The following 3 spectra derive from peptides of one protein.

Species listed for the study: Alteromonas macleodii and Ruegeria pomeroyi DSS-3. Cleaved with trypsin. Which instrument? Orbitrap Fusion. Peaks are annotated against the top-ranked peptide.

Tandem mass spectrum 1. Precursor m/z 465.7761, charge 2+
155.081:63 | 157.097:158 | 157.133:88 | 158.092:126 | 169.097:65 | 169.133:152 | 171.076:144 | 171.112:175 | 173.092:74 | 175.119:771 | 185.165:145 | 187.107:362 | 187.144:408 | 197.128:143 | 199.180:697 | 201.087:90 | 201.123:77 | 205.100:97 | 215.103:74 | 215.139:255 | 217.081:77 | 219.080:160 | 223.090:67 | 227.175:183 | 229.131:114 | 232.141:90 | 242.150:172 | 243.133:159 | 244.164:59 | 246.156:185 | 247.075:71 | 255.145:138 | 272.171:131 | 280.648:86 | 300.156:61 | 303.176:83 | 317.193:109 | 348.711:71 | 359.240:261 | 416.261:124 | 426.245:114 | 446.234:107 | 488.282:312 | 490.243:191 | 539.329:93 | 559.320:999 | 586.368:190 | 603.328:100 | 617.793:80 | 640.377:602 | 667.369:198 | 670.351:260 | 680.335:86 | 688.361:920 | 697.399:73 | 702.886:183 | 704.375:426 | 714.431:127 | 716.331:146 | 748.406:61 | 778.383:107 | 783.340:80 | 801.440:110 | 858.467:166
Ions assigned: {"y1": 175.119, "y2": 272.171, "y4": 490.243, "y5": 603.328, "y6": 704.375, "b2": 227.175, "y1-NH3": 158.092, "y2-NH3": 255.145, "y4-CH4SO": 426.245, "y5-CH4SO": 539.329, "y6-CH4SO": 640.377, "a2": 199.180}
Sequences that fit:
1. LITIAM(ox)PR, probability 99%
Probably co-isolated: AGLEAELAR, charge 2, m/z 465.25; its peaks: b3 242.150, y2 246.156, y3 359.240, y4 488.282, y5 559.320, y6 688.361, y7 801.440, y8 858.467

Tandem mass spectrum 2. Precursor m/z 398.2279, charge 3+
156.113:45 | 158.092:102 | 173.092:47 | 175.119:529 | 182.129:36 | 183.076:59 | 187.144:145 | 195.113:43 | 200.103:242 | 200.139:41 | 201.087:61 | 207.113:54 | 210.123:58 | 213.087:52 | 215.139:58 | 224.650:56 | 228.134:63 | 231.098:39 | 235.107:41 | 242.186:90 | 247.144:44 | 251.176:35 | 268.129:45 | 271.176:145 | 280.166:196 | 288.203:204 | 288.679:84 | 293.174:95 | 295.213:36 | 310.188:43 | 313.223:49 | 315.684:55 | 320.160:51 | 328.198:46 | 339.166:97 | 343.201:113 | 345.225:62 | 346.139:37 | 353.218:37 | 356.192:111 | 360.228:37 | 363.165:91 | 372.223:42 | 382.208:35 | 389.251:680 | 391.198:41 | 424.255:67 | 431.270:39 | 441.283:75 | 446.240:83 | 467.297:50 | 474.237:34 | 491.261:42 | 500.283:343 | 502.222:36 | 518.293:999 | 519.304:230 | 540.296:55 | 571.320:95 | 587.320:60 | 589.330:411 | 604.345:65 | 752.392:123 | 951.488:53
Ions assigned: {"y1": 175.119, "y2": 288.203, "y3": 389.251, "y4": 518.293, "y5": 589.330, "y6": 752.392, "y8": 951.488, "y9^2": 540.296, "b2": 242.186, "b3": 313.223, "b4": 441.283, "b5": 604.345, "y1-NH3": 158.092, "y2-NH3": 271.176, "y3-NH3": 372.223, "y4-H2O": 500.283, "y5-H2O": 571.320, "b3-H2O": 295.213, "b4-NH3": 424.255, "b5-NH3": 587.320, "int. AE-CO": 173.092, "int. AE-H2O": 183.076, "int. TI-CO": 187.144, "int. AQ": 200.103, "int. KA": 200.139, "int. AE": 201.087, "int. YA-CO": 207.113, "int. ET-H2O": 213.087, "int. TI": 215.139, "int. ET": 231.098, "int. YA": 235.107, "int. KAQ": 328.198, "int. AQY": 363.165, "int. KAQY": 491.261}
Sequences that fit:
1. LKAQYAETIR, probability 99%

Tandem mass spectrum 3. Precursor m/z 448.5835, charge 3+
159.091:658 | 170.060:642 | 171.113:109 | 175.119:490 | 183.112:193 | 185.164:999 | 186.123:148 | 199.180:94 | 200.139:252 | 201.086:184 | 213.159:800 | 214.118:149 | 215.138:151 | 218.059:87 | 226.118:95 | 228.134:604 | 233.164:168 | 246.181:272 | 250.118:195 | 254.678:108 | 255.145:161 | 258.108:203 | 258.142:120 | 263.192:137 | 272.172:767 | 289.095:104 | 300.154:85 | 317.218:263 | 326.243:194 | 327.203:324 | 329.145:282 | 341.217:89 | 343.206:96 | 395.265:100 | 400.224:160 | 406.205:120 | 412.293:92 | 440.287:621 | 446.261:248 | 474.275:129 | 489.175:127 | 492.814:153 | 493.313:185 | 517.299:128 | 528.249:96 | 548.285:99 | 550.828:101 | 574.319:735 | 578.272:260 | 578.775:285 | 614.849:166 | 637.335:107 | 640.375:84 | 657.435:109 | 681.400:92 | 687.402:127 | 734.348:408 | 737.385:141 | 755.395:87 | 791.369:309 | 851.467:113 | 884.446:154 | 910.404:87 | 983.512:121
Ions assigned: {"y2": 246.181, "y3": 317.218, "y4": 446.261, "y5": 517.299, "y6": 574.319, "y7": 734.348, "y8": 791.369, "b2": 213.159, "b3": 326.243, "b4": 440.287, "a2": 185.164, "a4": 412.293, "int. GAE": 258.108, "int. C(cam)GA": 289.095, "int. EAV": 300.154, "int. VLN": 327.203, "int. GAEA": 329.145, "int. LNI": 341.217}
Sequences that fit:
1. IVLNIGC(cam)GAEAVK, probability 99%

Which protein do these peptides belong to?
Large ribosomal subunit protein uL5 (rplE, Q5LW46, Ruegeria pomeroyi).

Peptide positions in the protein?
LKAQYAETIR (11-20), IVLNIGCGAEAVK (41-53), LITIAMPR (111-118).

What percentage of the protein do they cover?
Of the 186 residues in the protein, the peptides cover 31, or 17%.